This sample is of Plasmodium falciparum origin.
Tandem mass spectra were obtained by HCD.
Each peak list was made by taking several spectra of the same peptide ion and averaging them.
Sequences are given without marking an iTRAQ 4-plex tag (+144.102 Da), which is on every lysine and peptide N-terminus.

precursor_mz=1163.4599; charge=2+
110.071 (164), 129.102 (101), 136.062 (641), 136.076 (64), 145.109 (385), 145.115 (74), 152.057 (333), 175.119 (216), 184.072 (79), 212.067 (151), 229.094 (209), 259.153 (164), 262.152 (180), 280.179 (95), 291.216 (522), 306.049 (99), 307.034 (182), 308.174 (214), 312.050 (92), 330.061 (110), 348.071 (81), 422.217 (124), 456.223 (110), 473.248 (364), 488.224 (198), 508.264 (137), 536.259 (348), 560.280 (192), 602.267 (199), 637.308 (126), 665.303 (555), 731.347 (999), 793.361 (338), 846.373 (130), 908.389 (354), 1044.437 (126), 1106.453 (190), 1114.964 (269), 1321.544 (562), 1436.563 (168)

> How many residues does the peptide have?
The peptide is 19 residues long.

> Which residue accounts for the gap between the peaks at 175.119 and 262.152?
Here the gap is 87.033, a match for serine (S) with its residue mass of 87.032.

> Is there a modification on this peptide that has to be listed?
Modified: yes (phosphorylation on S11).

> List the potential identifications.
YNNEQNGGYES(ph)DGNSPNSR
Posterior probability: 0.95

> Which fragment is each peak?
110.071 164 n/a
129.102 101 n/a
136.062 641 n/a
136.076 64 immonium Y
145.109 385 intact tag
145.115 74 n/a
152.057 333 n/a
175.119 216 y1
184.072 79 n/a
212.067 151 n/a
229.094 209 int. NN
259.153 164 n/a
262.152 180 y2
280.179 95 a1
291.216 522 n/a
306.049 99 n/a
307.034 182 n/a
308.174 214 b1
312.050 92 n/a
330.061 110 n/a
348.071 81 n/a
422.217 124 b2
456.223 110 y4-17
473.248 364 y4
488.224 198 n/a
508.264 137 a3
536.259 348 b3
560.280 192 y5
602.267 199 n/a
637.308 126 a4
665.303 555 b4
731.347 999 y7
793.361 338 b5
846.373 130 y8
908.389 354 n/a
1044.437 126 y10-98
1106.453 190 n/a
1114.964 269 n/a
1321.544 562 y13-98
1436.563 168 n/a

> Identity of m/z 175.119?
m/z 175.119 is identified as y1, representing the last residue (R), charge 1+.

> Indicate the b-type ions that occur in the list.
b1, b2, b3, b4 and b5.